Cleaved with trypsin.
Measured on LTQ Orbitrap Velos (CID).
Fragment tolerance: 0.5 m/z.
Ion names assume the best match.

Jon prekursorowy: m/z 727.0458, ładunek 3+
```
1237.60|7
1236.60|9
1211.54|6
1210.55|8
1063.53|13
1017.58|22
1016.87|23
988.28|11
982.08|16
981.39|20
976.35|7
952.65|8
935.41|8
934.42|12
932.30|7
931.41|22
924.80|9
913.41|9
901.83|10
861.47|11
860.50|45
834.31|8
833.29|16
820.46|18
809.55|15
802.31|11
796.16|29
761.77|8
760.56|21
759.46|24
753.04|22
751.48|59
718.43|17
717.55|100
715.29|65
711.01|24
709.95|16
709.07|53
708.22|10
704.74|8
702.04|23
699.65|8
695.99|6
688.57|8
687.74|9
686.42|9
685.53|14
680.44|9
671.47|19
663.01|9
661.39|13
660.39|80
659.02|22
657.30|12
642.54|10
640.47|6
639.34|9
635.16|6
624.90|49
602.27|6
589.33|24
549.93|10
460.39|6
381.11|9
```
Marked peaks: 460.39 (y4), 589.33 (y5), 660.39 (y6), 759.46 (y7), 860.50 (y8), 931.41 (y9), 680.44 (y14 2+), 657.30 (b7), 820.46 (b8), 1063.53 (b11), 624.90 (b13 2+), 711.01 (b15 2+), 796.16 (b17 2+), 549.93 (y11-H2O 2+), 753.04 (y15-H2O 2+), 952.65 (y19-H2O 2+), 639.34 (b7-H2O), 702.04 (b15-H2O 2+), 751.48 (b16-H2O 2+), 661.39 (y6 isotope), 861.47 (y8 isotope), 932.30 (y9 isotope)
Proposed sequence: VSATGQLYGSVNAATVAEELAK - 90%
Molecular formula: C94H155N25O34
Monoisotopic mass: 2178.1168 Da
Mass error: -0.6 ppm
Matched intensity: 44%
Cleavages seen: 9 of 21
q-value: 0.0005
Residues the ladder does not order: V1-L7, G9-V11, N12-A13, E19-K22